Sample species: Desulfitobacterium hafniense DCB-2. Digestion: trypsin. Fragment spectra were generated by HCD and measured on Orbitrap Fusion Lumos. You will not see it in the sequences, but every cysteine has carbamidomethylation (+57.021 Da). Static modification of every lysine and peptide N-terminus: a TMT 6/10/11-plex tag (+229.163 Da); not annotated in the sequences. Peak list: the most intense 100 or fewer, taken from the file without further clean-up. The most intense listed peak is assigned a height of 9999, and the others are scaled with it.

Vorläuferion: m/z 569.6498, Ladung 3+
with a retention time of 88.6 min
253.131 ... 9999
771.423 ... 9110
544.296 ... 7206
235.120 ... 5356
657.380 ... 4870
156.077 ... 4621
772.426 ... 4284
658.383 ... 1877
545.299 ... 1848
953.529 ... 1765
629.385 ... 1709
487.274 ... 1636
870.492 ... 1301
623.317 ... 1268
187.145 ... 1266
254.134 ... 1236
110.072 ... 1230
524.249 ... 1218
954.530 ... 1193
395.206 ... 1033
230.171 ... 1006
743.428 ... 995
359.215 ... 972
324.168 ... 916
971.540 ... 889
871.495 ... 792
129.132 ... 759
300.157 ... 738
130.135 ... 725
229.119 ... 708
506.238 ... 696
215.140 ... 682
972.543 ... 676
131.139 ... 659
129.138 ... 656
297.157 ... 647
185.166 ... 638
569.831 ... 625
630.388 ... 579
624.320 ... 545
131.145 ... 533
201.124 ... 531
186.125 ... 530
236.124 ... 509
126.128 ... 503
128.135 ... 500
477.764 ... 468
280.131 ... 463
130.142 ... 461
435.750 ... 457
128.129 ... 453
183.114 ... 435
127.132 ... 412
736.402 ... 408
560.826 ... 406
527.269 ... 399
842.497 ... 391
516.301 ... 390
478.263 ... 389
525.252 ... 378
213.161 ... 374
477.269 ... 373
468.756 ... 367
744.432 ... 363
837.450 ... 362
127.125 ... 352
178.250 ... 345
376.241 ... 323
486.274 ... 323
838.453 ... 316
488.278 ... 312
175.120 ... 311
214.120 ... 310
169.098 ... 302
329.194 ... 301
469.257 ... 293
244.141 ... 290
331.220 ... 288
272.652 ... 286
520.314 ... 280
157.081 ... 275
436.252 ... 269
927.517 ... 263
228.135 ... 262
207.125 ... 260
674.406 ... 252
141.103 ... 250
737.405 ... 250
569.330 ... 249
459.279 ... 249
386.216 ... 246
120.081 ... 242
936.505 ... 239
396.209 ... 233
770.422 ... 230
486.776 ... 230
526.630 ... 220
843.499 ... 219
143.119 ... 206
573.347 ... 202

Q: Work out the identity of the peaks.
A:
Imm-H 110.072
tag reporter 126.128
tag reporter 127.125
tag reporter 127.132
tag reporter 128.129
tag reporter 128.135
tag reporter 129.132
tag reporter 129.138
tag reporter 130.135
tag reporter 130.142
tag reporter 131.139
tag reporter 131.145
internal AP-CO 141.103
y1 156.077
y1 M+1 157.081
internal AP 169.098
internal VT-H2O 183.114
internal LV-CO 185.166
internal NV-CO 186.125
internal TL-CO 187.145
internal VT 201.124
internal LV 213.161
internal NV 214.120
internal TL 215.140
internal LN 228.135
internal VE 229.119
tag ion 230.171
y2-H2O 235.120
y2-H2O M+1 236.124
y2 253.131
y2 M+1 254.134
internal VEA 300.157
y3 324.168
a1 331.220
b1 359.215
y4 395.206
y4 M+1 396.209
a2 459.279
b2 487.274
b2 M+1 488.278
y5-H2O 506.238
a3 516.301
y5 524.249
y5 M+1 525.252
b3-NH3 527.269
b3 544.296
b3 M+1 545.299
y6 623.317
y6 M+1 624.320
a4 629.385
a4 M+1 630.388
b4 657.380
b4 M+1 658.383
y7 736.402
y7 M+1 737.405
a5 743.428
a5 M+1 744.432
b5 771.423
b5 M+1 772.426
y8 837.450
y8 M+1 838.453
a6 842.497
a6 M+1 843.499
b6 870.492
b6 M+1 871.495
b7-H2O 953.529
b7-H2O M+1 954.530
b7 971.540
b7 M+1 972.543

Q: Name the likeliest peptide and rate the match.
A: EQGLNVTLVEAAPH [high]

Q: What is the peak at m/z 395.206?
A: m/z 395.206: y4, the last 4 residues (AAPH), charge 1+.

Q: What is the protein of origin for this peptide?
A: FAD-dependent pyridine nucleotide-disulphide oxidoreductase (Dhaf_1505, B8FP32), residues 172 to 185.